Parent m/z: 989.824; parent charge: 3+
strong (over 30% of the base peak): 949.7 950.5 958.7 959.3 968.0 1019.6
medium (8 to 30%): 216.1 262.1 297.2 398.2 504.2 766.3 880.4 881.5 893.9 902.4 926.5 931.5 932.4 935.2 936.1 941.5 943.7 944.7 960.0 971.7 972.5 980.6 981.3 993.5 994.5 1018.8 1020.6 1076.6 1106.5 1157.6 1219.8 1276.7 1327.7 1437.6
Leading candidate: NTVTLTWN[Deamidated]PPKYDGGSEIINYVLESR
Probability correct: 0.40
Could also be: NTVTLTWNPPKYDGGSEIIN[Deamidated]YVLESR (confidence 0.20)
The doubt is over which residue is modified.
Fragment assignments for the first candidate: 216.1 is b2, 262.1 is y2, 297.2 is b3-H2O, 398.2 is b4-H2O, 504.2 is y4, 766.3 is y6, 880.4 is y7, 881.5 is y7 isotope, 931.5 is b8 or b17 2+, 993.5 is y8, 994.5 is y8 isotope, 1018.8 is y18 2+, 1076.6 is y19 2+, 1106.5 is y9, 1276.7 is y22 2+

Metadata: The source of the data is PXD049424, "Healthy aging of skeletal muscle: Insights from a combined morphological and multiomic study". Sample: Homo sapiens. Digestion enzyme: trypsin. The instrument in this experiment was Orbitrap Fusion Lumos; ions were fragmented by HCD. Fragment masses are of low resolution, good to about 0.5 m/z.